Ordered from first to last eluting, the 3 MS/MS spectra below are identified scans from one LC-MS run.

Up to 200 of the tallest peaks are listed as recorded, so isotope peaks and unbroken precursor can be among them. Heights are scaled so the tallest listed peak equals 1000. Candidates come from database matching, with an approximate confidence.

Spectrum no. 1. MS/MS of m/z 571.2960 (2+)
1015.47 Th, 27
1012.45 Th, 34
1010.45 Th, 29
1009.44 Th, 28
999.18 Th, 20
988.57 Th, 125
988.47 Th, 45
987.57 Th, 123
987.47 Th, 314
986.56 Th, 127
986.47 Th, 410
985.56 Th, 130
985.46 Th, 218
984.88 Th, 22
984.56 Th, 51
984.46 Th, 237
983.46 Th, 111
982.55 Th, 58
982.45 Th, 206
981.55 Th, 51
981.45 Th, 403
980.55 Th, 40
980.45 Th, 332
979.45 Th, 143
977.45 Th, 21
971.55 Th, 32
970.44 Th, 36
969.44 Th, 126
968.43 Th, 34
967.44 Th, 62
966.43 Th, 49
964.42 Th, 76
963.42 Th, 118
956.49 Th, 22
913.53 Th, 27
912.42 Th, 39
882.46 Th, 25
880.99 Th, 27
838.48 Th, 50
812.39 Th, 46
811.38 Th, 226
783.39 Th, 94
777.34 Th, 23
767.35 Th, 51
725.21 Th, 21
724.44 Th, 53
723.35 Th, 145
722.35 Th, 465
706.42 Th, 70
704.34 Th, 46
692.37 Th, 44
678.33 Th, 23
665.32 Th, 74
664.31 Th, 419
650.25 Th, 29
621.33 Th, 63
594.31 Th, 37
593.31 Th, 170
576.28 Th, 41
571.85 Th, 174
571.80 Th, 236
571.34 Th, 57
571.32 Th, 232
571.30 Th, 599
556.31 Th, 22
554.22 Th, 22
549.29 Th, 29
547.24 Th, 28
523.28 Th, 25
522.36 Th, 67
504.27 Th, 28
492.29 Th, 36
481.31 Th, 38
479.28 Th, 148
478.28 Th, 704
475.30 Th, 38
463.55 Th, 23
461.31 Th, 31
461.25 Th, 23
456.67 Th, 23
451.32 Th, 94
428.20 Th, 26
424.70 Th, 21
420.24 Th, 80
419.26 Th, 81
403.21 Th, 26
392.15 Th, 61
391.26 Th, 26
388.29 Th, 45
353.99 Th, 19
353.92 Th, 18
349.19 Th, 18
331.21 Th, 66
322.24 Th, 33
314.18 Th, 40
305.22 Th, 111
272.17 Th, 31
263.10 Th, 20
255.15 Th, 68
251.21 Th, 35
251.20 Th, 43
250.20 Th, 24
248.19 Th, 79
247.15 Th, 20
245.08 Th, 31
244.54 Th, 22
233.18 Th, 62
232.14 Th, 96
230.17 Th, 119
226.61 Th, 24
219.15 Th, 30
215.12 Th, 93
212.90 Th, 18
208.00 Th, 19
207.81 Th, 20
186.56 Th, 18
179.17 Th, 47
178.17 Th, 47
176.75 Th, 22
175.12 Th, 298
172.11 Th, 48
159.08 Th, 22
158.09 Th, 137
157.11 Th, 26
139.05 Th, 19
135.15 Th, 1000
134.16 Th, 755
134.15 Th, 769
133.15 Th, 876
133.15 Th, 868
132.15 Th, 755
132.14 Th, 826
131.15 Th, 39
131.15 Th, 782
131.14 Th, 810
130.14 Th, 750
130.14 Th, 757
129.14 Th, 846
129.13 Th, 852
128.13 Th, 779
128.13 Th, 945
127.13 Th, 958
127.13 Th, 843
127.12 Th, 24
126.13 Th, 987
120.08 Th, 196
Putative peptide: [+304.2071]-DEDFVGR
Certainty: 0.99
Theoretical neutral mass: 1140.5736 Da
Precursor mass error: +3.4 ppm
Share of listed intensity explained: 75%
Source protein: NEDD4 family-interacting protein 1 (Ndfip1, Q8R0W6)
Taxon: Mus musculus
Matched peaks: immonium F (120.08), reporter ion (126.13), reporter ion (127.12), reporter ion (127.13), reporter ion (127.13), reporter ion (128.13), reporter ion (128.13), reporter ion (129.13), reporter ion (129.14), reporter ion (130.14), reporter ion (130.14), reporter ion (131.14), reporter ion (131.15), reporter ion (131.15), reporter ion (132.14), reporter ion (132.15), reporter ion (133.15), reporter ion (133.15), reporter ion (134.15), reporter ion (134.16), reporter ion (135.15), y1-H2O (157.11), y1-NH3 (158.09), y1 (175.12), y2-NH3 (215.12), y2 (232.14), intact tag (305.22), y3-NH3 (314.18), y3 (331.21), int. EDF (392.15), b1 (420.24), y4-NH3 (461.25), y4 (478.28), y4 13C (479.28), b2 (549.29), p(2+) (571.30), p(2+) 13C (571.80), y5-NH3 (576.28), y5 (593.31), y5 13C (594.31), b3 (664.31), b3 13C (665.32), y6-H2O (704.34), y6 (722.35), y6 13C (723.35), a4 (783.39), b4 (811.38), b4 13C (812.39)

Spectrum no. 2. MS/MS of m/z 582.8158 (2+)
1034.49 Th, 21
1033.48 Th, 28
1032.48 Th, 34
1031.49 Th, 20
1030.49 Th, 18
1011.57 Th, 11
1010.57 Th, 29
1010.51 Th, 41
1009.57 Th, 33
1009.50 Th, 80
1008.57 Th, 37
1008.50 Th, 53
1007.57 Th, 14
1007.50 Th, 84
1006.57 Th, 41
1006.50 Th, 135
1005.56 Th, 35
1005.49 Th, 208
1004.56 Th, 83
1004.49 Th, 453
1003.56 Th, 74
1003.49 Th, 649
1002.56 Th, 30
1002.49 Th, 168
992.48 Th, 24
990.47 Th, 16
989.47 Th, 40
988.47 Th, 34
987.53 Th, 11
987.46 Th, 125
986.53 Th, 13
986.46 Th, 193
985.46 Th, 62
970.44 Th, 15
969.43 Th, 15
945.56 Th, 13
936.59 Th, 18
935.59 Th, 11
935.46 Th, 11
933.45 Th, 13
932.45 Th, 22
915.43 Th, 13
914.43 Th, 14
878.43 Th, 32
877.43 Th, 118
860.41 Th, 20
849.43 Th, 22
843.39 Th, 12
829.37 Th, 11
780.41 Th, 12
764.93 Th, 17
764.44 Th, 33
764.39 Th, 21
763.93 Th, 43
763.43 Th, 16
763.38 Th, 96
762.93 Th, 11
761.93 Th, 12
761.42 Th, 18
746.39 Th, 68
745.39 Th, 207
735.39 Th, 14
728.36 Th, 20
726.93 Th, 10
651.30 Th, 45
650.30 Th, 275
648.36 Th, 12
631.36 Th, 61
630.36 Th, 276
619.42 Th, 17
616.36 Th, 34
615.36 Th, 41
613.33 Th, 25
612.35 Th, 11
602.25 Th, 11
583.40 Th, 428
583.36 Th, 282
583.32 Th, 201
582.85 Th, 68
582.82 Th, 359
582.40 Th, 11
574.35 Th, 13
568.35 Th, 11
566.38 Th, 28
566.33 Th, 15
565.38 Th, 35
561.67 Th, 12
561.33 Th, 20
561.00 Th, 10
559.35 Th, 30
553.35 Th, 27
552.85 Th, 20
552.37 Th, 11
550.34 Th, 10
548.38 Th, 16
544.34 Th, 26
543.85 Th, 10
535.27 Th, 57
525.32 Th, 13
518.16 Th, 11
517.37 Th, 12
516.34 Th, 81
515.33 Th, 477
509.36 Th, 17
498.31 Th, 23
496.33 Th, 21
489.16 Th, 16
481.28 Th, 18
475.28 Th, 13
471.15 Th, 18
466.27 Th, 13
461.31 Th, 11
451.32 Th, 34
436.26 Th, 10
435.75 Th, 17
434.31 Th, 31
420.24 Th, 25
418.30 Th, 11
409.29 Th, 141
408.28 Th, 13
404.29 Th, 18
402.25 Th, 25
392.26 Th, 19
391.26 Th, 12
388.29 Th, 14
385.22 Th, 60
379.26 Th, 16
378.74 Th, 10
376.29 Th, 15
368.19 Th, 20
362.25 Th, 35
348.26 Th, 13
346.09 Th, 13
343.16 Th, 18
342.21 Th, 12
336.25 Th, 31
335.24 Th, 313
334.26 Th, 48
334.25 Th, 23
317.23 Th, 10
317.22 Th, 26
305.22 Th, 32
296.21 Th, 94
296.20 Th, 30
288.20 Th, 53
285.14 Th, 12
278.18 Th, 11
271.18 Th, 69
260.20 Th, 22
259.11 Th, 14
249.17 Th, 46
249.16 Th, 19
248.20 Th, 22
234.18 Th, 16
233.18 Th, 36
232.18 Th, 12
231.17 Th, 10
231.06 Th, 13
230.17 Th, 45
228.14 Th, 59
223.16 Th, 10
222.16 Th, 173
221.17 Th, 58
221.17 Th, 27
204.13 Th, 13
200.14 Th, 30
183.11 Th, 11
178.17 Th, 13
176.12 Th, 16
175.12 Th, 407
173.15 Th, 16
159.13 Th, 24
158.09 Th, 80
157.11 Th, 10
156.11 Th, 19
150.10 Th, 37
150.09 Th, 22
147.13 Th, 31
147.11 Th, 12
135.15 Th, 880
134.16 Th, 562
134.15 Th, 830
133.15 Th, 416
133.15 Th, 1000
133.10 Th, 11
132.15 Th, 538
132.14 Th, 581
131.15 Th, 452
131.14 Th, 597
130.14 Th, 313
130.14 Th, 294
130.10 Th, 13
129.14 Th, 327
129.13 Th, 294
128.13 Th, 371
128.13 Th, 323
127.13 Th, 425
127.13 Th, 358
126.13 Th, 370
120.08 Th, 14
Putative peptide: [+304.2071]-DDDLNLR
Certainty: 0.99
Theoretical neutral mass: 1163.6107 Da
Precursor mass error: +5.4 ppm
Share of listed intensity explained: 65%
Source protein: Collagen alpha-2(VI) chain (Col6a2, Q02788)
Taxon: Mus musculus
Matched peaks: reporter ion (126.13), reporter ion (127.13), reporter ion (127.13), reporter ion (128.13), reporter ion (128.13), reporter ion (129.13), reporter ion (129.14), reporter ion (130.14), reporter ion (130.14), reporter ion (131.14), reporter ion (131.15), reporter ion (132.14), reporter ion (132.15), reporter ion (133.15), reporter ion (133.15), reporter ion (134.15), reporter ion (134.16), reporter ion (135.15), y1-H2O (157.11), y1-NH3 (158.09), y1 (175.12), y1 13C (176.12), y2-NH3 (271.18), y2 (288.20), intact tag (305.22), int. DLN (343.16), y3-NH3 (385.22), y3 (402.25), b1 (420.24), y4-NH3 (498.31), y4 (515.33), y4 13C (516.34), b2 (535.27), p(2+) (582.82), p(2+) 13C (583.32), y5-H2O (612.35), y5-NH3 (613.33), y5 (630.36), y5 13C (631.36), b3 (650.30), b3 13C (651.30), y6-NH3 (728.36), a4 (735.39), y6 (745.39), y6 13C (746.39), b4 (763.38), b4 13C (764.39), a5 (849.43), b5 (877.43), b5 13C (878.43)

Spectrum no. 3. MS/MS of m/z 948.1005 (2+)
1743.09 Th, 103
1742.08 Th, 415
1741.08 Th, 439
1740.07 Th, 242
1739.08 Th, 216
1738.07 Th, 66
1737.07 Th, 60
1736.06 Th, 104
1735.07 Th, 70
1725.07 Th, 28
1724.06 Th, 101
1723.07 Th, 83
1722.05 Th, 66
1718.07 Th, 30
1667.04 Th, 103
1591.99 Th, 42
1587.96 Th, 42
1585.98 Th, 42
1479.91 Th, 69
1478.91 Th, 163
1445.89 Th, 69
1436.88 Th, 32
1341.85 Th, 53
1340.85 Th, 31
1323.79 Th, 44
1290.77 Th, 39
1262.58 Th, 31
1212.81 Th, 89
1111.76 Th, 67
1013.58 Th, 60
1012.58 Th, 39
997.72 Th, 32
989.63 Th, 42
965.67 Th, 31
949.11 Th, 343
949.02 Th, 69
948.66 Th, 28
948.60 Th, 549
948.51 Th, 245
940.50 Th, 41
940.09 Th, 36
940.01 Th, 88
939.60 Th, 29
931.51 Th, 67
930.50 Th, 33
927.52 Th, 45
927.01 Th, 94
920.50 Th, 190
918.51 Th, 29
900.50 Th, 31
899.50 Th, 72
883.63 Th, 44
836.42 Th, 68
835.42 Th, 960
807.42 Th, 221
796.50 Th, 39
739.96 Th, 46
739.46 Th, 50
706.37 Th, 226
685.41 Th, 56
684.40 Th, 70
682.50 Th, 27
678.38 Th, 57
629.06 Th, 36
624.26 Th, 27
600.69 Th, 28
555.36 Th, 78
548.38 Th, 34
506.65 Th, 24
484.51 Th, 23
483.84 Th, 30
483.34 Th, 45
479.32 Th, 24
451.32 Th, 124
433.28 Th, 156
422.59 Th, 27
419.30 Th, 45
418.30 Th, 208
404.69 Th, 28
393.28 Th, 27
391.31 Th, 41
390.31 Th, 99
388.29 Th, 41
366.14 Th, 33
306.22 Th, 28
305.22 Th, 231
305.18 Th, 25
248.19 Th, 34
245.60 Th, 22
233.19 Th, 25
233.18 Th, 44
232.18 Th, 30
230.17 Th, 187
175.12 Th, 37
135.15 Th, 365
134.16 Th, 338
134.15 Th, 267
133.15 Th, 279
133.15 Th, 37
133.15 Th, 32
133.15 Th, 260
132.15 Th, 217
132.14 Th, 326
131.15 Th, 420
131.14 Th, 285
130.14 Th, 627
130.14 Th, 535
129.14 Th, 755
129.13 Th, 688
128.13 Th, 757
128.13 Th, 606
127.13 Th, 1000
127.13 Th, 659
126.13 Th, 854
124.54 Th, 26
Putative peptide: [+304.2071]-IHETNLK[+304.2071]K[+304.2071]
Certainty: 0.90
Theoretical neutral mass: 1894.1822 Da
Precursor mass error: +2.3 ppm
Share of listed intensity explained: 58%
Source protein: Aconitate hydratase, mitochondrial (Aco2, Q99KI0)
Taxon: Mus musculus
Matched peaks: reporter ion (126.13), reporter ion (127.13), reporter ion (127.13), reporter ion (128.13), reporter ion (128.13), reporter ion (129.13), reporter ion (129.14), reporter ion (130.14), reporter ion (130.14), reporter ion (131.14), reporter ion (131.15), reporter ion (132.14), reporter ion (132.15), reporter ion (133.15), reporter ion (133.15), reporter ion (133.15), reporter ion (133.15), reporter ion (134.15), reporter ion (134.16), reporter ion (135.15), intact tag (305.22), intact tag 13C (306.22), a1 (390.31), a1 13C (391.31), b1 (418.30), b1 13C (419.30), y1 (451.32), b2 (555.36), b3 (684.40), b3 13C (685.41), y7(2+) (739.46), y7(2+) 13C (739.96), y2 (883.63), b5 (899.50), b5 13C (900.50), b6 (1012.58), y6 (1340.85)

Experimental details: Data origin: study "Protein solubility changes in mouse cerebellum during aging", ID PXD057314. This one is from Mus musculus. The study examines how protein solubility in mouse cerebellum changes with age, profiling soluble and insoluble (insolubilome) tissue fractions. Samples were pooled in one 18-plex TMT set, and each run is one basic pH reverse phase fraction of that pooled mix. The protease here was trypsin. Recorded with HCD fragmentation (instrument: Orbitrap Exploris 480).